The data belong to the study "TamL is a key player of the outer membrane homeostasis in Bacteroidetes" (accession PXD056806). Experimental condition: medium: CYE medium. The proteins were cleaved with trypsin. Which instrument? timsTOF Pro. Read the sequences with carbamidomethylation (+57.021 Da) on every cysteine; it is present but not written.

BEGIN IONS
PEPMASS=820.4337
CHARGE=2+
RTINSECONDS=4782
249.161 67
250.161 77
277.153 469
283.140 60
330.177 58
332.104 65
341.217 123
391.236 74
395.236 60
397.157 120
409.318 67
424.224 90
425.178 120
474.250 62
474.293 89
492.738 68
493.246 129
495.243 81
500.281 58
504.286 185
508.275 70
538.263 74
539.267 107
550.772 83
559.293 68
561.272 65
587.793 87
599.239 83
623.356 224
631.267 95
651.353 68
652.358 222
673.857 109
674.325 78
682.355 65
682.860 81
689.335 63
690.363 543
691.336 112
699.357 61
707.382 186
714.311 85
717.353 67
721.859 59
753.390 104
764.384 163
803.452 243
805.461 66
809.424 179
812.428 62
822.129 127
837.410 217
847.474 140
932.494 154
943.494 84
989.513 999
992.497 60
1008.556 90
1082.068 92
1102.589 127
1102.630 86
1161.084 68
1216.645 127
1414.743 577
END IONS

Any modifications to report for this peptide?
Negative.

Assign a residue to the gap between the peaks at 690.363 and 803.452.
Gap: 113.089 | Match: leucine or isoleucine (L/I) | Residue mass: 113.084

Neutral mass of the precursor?
That works out to 1638.853 Da: (m/z − 1.00728) × 2.

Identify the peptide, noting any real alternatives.
  IYFNLGEISEDVLK, probability 99%

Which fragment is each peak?
249.161 → a2+
277.153 → b2+
424.224 → b3+
425.178 → internal YFN
474.293 → y4+
538.263 → b4+
623.356 → a5+
651.353 → b5+
673.857 → y12-NH3++
682.355 → y12++
682.860 → y12++ isotope
690.363 → y6+
691.336 → b6-NH3+
803.452 → y7+
837.410 → b7+
932.494 → y8+
989.513 → y9+
1102.589 → y10+
1216.645 → y11+

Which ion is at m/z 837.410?
The ion b7+ gives the peak at m/z 837.410; it corresponds to the first 7 residues (IYFNLGE), charge 1+.